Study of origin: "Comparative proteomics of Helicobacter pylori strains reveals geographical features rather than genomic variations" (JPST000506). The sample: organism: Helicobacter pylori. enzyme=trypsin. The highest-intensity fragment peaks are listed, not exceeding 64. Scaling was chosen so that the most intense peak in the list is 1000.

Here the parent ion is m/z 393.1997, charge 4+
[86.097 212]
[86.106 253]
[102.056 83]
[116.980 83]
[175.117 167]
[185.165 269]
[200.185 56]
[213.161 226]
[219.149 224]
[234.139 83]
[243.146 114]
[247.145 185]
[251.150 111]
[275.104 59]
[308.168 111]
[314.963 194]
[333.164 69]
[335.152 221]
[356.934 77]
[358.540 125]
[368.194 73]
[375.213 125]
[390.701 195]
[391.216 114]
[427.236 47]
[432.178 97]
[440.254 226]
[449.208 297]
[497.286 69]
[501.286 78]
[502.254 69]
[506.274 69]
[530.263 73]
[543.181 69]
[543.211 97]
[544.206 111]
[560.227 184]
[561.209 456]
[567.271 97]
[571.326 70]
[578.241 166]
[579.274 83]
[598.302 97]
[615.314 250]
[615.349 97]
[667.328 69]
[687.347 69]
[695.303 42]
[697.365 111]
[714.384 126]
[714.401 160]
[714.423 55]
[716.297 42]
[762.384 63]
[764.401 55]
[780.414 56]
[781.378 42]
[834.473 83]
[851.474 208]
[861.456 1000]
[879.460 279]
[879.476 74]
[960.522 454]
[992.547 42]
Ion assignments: y1 = 175.117, y2 = 335.152, y4 = 578.241, b2 = 308.168, b6 = 780.414, b6 2+ = 390.701, b7 = 879.476, b8 = 992.547, y4-H2O = 560.227, y4-NH3 = 561.209, b3-H2O = 391.216, b6-H2O = 762.384, b7-H2O = 861.456, a7 = 851.474, imm(L/I) = 86.097, imm(E) = 102.056
Interpretation: [Carbamidomethyl]-LHTKNEVLENC[Carbamidomethyl]R (outside chance); or LHTK[Carbamidomethyl]NEVLENC[Carbamidomethyl]R (outside chance); or LH[Carbamidomethyl]TKNEVLENC[Carbamidomethyl]R (outside chance); or LHTKNE[Carbamidomethyl]VLENC[Carbamidomethyl]R (outside chance)
Observed mass: 1568.770 Da